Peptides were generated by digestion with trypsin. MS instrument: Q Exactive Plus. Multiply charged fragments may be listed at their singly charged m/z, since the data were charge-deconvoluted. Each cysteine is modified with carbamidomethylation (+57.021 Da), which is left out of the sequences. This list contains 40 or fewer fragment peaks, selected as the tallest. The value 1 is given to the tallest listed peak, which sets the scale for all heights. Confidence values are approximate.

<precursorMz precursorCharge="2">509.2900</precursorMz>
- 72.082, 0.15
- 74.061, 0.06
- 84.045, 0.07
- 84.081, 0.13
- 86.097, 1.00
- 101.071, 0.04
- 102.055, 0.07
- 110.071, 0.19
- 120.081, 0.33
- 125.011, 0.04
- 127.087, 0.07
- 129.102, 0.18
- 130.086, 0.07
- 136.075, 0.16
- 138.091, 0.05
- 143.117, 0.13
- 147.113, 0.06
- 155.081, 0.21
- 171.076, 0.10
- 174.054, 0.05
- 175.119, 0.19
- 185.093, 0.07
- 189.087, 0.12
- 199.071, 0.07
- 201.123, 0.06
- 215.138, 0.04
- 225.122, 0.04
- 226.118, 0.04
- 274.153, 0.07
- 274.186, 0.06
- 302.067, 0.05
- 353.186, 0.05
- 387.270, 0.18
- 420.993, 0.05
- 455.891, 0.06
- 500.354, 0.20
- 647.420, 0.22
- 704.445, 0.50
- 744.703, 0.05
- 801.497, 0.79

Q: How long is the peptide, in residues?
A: A total of 9 residues.

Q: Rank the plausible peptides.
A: ESPGFIIVR
Assignment confidence: firm, 99%

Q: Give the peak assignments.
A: 175.12 [y1], 274.19 [y2], 387.27 [y3], 500.35 [y4], 647.42 [y5], 704.45 [y6], 801.50 [y7], 199.07 [b2-18], 102.06 [a1], 189.09 [a2], 127.09 [int. PG-28], 155.08 [int. PG], 185.09 [int. SP], 72.08 [imm(V)], 84.05 [imm(E-18)], 86.10 [imm(L/I)], 120.08 [imm(F)]

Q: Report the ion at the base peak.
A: m/z 86.097 represents imm(L/I), namely the immonium ion of leucine or isoleucine.

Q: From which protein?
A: CarboxypepD_reg-like domain-containing protein (SAMN05444388_102348, A0A1M5J1J0), residues 96 to 104.

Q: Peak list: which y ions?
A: y1, y2, y3, y4, y5, y6 and y7.

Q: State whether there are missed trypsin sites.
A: Zero.